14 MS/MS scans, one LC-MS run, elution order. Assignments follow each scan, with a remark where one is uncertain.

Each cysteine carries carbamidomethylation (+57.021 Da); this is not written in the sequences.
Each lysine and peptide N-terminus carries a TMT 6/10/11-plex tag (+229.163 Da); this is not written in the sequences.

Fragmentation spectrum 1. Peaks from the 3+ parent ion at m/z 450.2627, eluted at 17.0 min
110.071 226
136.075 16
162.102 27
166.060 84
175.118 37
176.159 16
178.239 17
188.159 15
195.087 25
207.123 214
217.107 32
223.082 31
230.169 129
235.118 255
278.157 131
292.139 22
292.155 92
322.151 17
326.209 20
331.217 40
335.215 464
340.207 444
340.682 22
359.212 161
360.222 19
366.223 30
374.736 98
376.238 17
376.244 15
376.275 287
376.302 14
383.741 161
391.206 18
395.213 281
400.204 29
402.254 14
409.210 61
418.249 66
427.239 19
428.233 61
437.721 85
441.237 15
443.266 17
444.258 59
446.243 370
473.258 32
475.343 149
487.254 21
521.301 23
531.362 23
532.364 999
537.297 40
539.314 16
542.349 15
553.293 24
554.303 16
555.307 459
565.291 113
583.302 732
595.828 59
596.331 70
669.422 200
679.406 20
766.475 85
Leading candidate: ESHPHGVK
Estimated probability: 0.99
Measured neutral mass: 1347.766 Da | Order taken from the database: none
Assignments: 376.275 (y1), 475.343 (y2), 532.364 (y3), 669.422 (y4), 335.215 (y4^2+), 766.475 (y5), 383.741 (y5^2+), 359.212 (b1), 446.243 (b2), 583.302 (b3), 292.155 (b3^2+), 340.682 (b4^2+), 409.210 (b5^2+), 437.721 (b6^2+), 487.254 (b7^2+), 428.233 (b2-H2O), 565.291 (b3-H2O), 400.204 (b5-H2O^2+), 331.217 (a1), 418.249 (a2), 555.307 (a3), 444.258 (prec-H2O^3+), 195.087 (internal HG), 207.123 (internal HP-CO), 235.118 (internal HP), 292.139 (internal PHG), 322.151 (internal SHP), 391.206 (internal PHGV), 110.071 (immonium H), 230.169 (tag ion)

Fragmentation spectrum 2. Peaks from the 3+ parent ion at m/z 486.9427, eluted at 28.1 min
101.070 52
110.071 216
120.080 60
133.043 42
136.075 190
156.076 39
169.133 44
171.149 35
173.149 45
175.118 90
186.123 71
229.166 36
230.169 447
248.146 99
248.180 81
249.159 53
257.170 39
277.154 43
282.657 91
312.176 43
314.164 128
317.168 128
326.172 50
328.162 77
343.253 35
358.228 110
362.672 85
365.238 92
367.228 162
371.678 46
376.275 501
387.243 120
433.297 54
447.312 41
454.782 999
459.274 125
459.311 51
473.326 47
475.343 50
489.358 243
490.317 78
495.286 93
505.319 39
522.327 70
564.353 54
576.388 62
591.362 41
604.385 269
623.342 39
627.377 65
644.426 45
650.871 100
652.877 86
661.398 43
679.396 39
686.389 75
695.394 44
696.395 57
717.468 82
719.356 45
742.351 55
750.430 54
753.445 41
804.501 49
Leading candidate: HQCSIDLK
Estimated probability: 0.99
Measured neutral mass: 1457.806 Da | Order taken from the database: none
Assignments: 376.275 (y1), 489.358 (y2), 604.385 (y3), 717.468 (y4), 804.501 (y5), 367.228 (b1), 495.286 (b2), 248.146 (b2^2+), 328.162 (b3^2+), 742.351 (b4), 371.678 (b4^2+), 362.672 (b4-H2O^2+), 101.070 (immonium Q), 110.071 (immonium H), 133.043 (immonium C(cam)), 230.169 (tag ion)

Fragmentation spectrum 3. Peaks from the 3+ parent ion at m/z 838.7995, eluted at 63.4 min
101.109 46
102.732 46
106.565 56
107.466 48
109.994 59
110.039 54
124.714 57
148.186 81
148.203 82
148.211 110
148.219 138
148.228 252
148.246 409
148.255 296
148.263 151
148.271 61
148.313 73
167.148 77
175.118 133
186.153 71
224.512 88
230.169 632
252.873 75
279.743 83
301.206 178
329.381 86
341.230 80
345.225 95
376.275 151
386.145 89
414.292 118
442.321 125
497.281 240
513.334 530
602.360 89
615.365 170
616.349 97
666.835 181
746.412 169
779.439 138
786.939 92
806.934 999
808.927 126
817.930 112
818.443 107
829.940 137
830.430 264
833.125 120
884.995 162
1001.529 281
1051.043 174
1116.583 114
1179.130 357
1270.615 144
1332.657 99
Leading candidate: AISNMPVEKEESLDHK
Estimated probability: 0.99
Measured neutral mass: 2513.377 Da | Order taken from the database: S3-N4, P6-V7, E8-E10, E11-D14
Assignments: 376.275 (y1), 513.334 (y2), 786.939 (y9^2+), 884.995 (y11^2+), 1051.043 (y14^2+), 301.206 (b1), 414.292 (b2), 615.365 (b4), 746.412 (b5), 779.439 (b10^2+), 1001.529 (b14^2+), 833.125 (prec-NH3^3+), 616.349 (internal EKE), 230.169 (tag ion)

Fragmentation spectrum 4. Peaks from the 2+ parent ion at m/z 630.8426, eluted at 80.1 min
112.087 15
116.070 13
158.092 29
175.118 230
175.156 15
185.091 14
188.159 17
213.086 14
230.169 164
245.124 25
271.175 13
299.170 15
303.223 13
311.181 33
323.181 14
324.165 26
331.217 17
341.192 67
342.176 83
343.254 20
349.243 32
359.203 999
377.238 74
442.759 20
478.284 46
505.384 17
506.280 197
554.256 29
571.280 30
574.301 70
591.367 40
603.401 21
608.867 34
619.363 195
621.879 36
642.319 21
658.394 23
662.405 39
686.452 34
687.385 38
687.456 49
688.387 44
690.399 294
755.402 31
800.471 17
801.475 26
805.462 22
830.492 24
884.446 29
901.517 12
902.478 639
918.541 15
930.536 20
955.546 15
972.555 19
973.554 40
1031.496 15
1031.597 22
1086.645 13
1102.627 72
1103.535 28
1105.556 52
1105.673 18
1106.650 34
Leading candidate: FELAPDPSR
Estimated probability: 0.99
Measured neutral mass: 1259.671 Da | Order taken from the database: P5-D6, P7-S8
Assignments: 175.118 (y1), 359.203 (y3), 571.280 (y5), 642.319 (y6), 755.402 (y7), 884.446 (y8), 377.238 (b1), 506.280 (b2), 619.363 (b3), 690.399 (b4), 902.478 (b6), 158.092 (y1-NH3), 245.124 (y2-NH3), 341.192 (y3-H2O), 342.176 (y3-NH3), 554.256 (y5-NH3), 349.243 (a1), 478.284 (a2), 591.367 (a3), 662.405 (a4), 185.091 (internal PS), 213.086 (internal PD), 112.087 (immonium R-NH3), 230.169 (tag ion)
Probable second peptide in the scan: TQDIITAIR/2 at m/z 630.38, with 574.301 (b3), 686.452 (y6), 687.385 (b4), 800.471 (b5), 801.475 (y7), 901.517 (b6), 972.555 (b7)

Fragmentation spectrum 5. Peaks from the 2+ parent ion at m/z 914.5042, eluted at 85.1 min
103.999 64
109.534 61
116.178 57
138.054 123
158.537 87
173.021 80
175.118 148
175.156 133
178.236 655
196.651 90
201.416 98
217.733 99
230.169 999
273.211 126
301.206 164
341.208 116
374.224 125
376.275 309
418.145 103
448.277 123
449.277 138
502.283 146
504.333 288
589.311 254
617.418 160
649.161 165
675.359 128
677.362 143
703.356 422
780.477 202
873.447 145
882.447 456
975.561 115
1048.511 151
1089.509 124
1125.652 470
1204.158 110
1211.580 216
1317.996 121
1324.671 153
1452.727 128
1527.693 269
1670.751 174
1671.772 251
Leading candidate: SGQSNPTFYLQK
Estimated probability: 0.99
Measured neutral mass: 1826.994 Da | Order taken from the database: S1-G2, P6-F8
Assignments: 376.275 (y1), 504.333 (y2), 617.418 (y3), 780.477 (y4), 1125.652 (y7), 374.224 (b2), 502.283 (b3), 589.311 (b4), 703.356 (b5), 1048.511 (b8), 1211.580 (b9), 1324.671 (b10), 1452.727 (b11), 675.359 (a5), 230.169 (tag ion)

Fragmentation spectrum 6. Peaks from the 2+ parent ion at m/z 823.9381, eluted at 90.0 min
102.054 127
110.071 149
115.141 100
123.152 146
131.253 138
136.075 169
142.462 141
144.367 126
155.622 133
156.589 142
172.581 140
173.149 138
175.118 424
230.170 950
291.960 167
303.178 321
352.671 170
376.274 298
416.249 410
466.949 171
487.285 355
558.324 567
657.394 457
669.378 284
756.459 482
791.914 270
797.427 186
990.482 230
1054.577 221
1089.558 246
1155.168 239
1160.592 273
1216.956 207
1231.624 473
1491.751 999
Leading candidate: WAAVVVSSGEEQR
Estimated probability: 0.99
Measured neutral mass: 1645.862 Da | Order taken from the database: V6-E11
Assignments: 175.118 (y1), 303.178 (y2), 990.482 (y9), 1089.558 (y10), 1160.592 (y11), 1231.624 (y12), 416.249 (b1), 487.285 (b2), 558.324 (b3), 657.394 (b4), 756.459 (b5), 102.054 (immonium E), 230.170 (tag ion)

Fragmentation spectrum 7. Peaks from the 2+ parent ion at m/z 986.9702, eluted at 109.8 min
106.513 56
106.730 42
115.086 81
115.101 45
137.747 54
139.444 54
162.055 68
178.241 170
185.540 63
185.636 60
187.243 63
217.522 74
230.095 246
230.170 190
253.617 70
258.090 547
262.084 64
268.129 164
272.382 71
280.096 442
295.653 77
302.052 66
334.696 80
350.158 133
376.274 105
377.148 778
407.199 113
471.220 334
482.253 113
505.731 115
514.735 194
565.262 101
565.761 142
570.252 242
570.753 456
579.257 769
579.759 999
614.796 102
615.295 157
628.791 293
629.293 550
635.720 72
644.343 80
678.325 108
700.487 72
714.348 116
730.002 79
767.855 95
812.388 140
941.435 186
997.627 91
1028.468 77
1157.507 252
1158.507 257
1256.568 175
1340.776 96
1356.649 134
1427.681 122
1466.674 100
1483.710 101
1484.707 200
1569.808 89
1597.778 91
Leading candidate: not identified
Measured neutral mass: 1971.926 Da

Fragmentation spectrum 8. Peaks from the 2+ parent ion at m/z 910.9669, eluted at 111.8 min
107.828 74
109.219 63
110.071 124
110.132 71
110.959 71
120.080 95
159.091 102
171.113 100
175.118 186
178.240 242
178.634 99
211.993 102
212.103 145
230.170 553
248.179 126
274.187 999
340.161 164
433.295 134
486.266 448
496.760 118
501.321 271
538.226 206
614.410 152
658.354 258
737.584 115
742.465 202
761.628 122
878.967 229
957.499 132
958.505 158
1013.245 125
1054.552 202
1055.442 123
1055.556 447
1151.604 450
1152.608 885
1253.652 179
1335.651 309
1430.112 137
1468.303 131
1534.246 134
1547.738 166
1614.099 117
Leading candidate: GTLIQFSDEDPDVR
Estimated probability: 0.90
Measured neutral mass: 1819.919 Da | Order taken from the database: G1-L3, F6-D10, P11-D12
Assignments: 175.118 (y1), 274.187 (y2), 486.266 (y4), 501.321 (b3), 614.410 (b4), 742.465 (b5), 1335.651 (b10), 1547.738 (b12), 120.080 (immonium F), 230.170 (tag ion)

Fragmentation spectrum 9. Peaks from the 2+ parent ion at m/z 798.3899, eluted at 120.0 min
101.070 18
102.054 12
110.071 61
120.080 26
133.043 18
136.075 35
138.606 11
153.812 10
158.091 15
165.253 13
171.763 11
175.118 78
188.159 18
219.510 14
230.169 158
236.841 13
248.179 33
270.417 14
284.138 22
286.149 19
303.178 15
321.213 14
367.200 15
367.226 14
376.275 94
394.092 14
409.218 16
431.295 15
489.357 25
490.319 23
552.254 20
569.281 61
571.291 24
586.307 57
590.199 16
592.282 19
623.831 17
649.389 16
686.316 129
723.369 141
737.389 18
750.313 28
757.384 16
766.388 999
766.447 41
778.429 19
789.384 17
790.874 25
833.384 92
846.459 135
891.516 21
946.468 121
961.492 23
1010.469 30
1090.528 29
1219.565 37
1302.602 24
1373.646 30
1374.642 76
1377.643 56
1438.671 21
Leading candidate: M(ox)EEDFLPWQR
Estimated probability: 0.99
Measured neutral mass: 1594.765 Da | Order taken from the database: F5-L6, P7-W8
Assignments: 175.118 (y1), 303.178 (y2), 586.307 (y4), 846.459 (y6), 961.492 (y7), 1090.528 (y8), 1219.565 (y9), 750.313 (b4), 1010.469 (b6), 158.091 (y1-NH3), 286.149 (y2-NH3), 569.281 (y4-NH3), 571.291 (b3-CH4SO), 686.316 (b4-CH4SO), 833.384 (b5-CH4SO), 946.468 (b6-CH4SO), 766.388 (prec-CH4SO^2+), 789.384 (prec-H2O^2+), 101.070 (immonium Q), 102.054 (immonium E), 120.080 (immonium F), 230.169 (tag ion)

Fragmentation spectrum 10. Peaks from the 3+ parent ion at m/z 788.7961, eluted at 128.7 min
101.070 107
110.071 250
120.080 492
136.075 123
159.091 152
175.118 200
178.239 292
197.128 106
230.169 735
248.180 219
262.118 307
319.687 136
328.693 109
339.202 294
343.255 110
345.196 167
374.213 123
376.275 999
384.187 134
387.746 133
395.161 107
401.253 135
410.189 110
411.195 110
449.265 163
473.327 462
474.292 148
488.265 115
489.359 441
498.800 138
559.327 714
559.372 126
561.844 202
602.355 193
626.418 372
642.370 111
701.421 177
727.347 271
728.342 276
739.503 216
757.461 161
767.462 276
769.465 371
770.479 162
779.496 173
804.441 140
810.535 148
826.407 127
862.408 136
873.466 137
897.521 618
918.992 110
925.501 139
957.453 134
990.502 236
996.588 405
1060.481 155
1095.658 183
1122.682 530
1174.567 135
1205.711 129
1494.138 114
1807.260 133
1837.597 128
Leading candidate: DITPLQVVM(ox)PNTALHLK
Estimated probability: 0.99
Measured neutral mass: 2363.366 Da | Order taken from the database: I2-T3, P4-L5, P10-T12
Assignments: 376.275 (y1), 489.359 (y2), 626.418 (y3), 739.503 (y4), 810.535 (y5), 1122.682 (y8), 561.844 (y8^2+), 345.196 (b1), 559.327 (b3), 769.465 (b5), 897.521 (b6), 996.588 (b7), 1095.658 (b8), 1205.711 (y9-CH4SO), 767.462 (prec-CH4SO^3+), 339.202 (internal PLQ), 384.187 (internal PNTA), 101.070 (immonium Q), 110.071 (immonium H), 230.169 (tag ion)

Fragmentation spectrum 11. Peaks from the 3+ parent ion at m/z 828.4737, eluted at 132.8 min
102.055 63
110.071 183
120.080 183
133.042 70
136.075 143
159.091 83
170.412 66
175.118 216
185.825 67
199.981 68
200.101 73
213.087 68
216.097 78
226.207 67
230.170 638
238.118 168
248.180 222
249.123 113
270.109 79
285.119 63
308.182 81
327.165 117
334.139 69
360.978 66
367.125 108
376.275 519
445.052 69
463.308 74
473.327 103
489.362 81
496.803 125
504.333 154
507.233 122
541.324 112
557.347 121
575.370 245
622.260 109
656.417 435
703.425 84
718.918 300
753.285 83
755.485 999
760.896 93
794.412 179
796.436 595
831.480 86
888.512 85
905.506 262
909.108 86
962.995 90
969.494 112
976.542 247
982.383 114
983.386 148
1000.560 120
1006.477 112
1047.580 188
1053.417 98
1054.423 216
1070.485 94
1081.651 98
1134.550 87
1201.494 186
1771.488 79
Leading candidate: VEVVVPTGAAGNLAAGCLAQK
Estimated probability: 0.99
Measured neutral mass: 2482.399 Da | Order taken from the database: V1-V3, P6-A9, A10-L13, G16-L18
Assignments: 376.275 (y1), 504.333 (y2), 575.370 (y3), 905.506 (y6), 976.542 (y7), 1047.580 (y8), 557.347 (b3), 656.417 (b4), 755.485 (b5), 1081.651 (b9), 200.101 (internal GAA), 327.165 (internal PTGA), 102.055 (immonium E), 133.042 (immonium C(cam)), 230.170 (tag ion)

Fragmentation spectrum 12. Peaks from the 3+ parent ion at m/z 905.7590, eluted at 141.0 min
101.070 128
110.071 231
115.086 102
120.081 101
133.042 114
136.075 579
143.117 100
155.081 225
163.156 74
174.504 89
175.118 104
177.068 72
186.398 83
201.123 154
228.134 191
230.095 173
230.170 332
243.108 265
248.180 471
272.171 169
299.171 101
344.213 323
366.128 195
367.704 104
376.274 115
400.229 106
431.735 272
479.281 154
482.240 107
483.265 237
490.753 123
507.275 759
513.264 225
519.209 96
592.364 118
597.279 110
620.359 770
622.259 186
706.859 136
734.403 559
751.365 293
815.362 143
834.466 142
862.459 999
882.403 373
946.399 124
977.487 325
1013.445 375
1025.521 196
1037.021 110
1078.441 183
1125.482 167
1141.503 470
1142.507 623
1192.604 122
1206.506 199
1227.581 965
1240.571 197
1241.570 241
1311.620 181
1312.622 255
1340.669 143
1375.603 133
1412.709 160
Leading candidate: NYINQYSDIAVQMMMHM(ox)QPR
Estimated probability: 0.70
Other contenders: NYINQYSDIAVQMMM(ox)HMQPR [0.25]
Positional isomers that this scan does not fully resolve.
Measured neutral mass: 2714.255 Da
Assignments, assuming the first: 175.118 (y1), 272.171 (y2), 400.229 (y3), 815.362 (y6), 946.399 (y7), 1375.603 (y11), 344.213 (b1), 507.275 (b2), 620.359 (b3), 734.403 (b4), 862.459 (b5), 1025.521 (b6), 1227.581 (b8), 1340.669 (b9), 483.265 (y4-CH4SO), 751.365 (y6-CH4SO), 882.403 (y7-CH4SO), 1013.445 (y8-CH4SO), 1141.503 (y9-CH4SO), 1240.571 (y10-CH4SO), 479.281 (a2), 592.364 (a3), 834.466 (a5), 228.134 (internal IN), 243.108 (internal NQ), 299.171 (internal AVQ), 366.128 (internal YSD), 101.070 (immonium Q), 110.071 (immonium H), 136.075 (immonium Y), 230.170 (tag ion), 1142.507 (y9-CH4SO 13C), 1241.570 (y10-CH4SO 13C)

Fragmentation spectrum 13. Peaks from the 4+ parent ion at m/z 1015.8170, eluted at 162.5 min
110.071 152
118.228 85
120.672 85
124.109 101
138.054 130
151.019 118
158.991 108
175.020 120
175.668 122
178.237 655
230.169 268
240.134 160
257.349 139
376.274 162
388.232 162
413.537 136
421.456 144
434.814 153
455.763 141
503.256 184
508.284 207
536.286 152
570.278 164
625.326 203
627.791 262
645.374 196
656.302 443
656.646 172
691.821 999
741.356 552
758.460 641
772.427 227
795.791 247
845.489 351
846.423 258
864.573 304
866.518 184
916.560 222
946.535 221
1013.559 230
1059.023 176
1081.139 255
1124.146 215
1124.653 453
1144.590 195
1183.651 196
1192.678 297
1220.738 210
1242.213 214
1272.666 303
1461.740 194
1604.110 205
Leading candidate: TLNSISTSTDAASVVHSTDLVVEAIVENLKMK
Estimated probability: 0.90
Measured neutral mass: 4059.239 Da | Order taken from the database: T1-S4, S8-V14, S17-D19, L20-V21, V22-V26, E27-L29, K30-M31
Assignments: 376.274 (y1), 864.573 (y3), 1220.738 (y6), 866.518 (y11^2+), 1124.146 (y16^2+), 1192.678 (y17^2+), 1242.213 (y18^2+), 645.374 (b4), 758.460 (b5), 845.489 (b6), 946.535 (b7), 1059.023 (b19^2+), 110.071 (immonium H), 230.169 (tag ion), 1124.653 (y16^2+ 13C)

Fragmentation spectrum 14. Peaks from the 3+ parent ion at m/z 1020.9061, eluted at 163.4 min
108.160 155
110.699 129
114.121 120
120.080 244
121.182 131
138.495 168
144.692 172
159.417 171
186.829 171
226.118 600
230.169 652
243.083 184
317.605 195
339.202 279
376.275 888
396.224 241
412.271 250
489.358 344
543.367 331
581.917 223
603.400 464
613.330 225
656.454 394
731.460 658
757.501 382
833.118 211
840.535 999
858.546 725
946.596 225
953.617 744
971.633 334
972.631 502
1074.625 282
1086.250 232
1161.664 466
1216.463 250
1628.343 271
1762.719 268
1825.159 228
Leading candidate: SLLLTTIPQIGSMEWSETLQNLK
Estimated probability: 0.99
Measured neutral mass: 3059.696 Da | Order taken from the database: S1-L3, P8-W15, E17-L19
Assignments: 376.275 (y1), 489.358 (y2), 603.400 (y3), 731.460 (y4), 1074.625 (y7), 1161.664 (y8), 543.367 (b3), 656.454 (b4), 757.501 (b5), 858.546 (b6), 971.633 (b7), 412.271 (b2-H2O), 840.535 (b6-H2O), 953.617 (b7-H2O), 226.118 (internal PQ), 339.202 (internal IPQ), 396.224 (internal PQIG), 230.169 (tag ion)

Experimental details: The material is from Felis catus. Protein digestion was performed with trypsin. Data acquired on Orbitrap Fusion Lumos.